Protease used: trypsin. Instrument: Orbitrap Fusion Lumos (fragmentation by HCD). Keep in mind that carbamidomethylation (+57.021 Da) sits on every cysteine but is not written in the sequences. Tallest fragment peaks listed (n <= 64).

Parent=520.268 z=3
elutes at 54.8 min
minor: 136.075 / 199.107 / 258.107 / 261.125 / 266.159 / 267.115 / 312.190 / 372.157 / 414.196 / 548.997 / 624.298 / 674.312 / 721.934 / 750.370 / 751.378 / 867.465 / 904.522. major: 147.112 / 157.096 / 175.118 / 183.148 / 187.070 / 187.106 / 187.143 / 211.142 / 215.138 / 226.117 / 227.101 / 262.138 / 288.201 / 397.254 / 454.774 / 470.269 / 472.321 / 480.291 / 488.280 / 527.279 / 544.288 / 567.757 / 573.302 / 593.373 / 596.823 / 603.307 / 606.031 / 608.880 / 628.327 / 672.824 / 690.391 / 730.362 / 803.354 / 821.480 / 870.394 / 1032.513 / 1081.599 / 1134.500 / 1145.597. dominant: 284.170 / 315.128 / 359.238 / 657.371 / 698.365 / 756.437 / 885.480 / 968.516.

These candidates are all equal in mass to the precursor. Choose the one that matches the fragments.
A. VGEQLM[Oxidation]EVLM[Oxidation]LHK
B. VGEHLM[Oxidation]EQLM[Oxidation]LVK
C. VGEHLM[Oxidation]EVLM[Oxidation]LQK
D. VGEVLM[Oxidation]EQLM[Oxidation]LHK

A fits best. Matches (b and y ions) = 16 for A, 3 for B, 3 for C and 7 for D.

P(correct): 99%
Explained peaks: y5 = 657.371, y7 = 885.480, int GEQ = 315.128, y12-CH4SO²⁺ = 698.365, y8-CH4SO = 968.516, y2 = 284.170, y6 = 756.437, y8 = 1032.513, y1 = 147.112, y9²⁺ = 573.302, y5-CH4SO = 593.373, y4 = 544.288, y12²⁺ = 730.362, y9-CH4SO = 1081.599, y10-H2O²⁺ = 628.327, y3 = 397.254, b5 = 527.279, b2 = 157.096, y9 = 1145.597, y4-CH4SO = 480.291, y7-CH4SO = 821.480, b7 = 803.354, b4 = 414.196, b6 = 674.312, y2-H2O = 266.159, y7-H2O = 867.465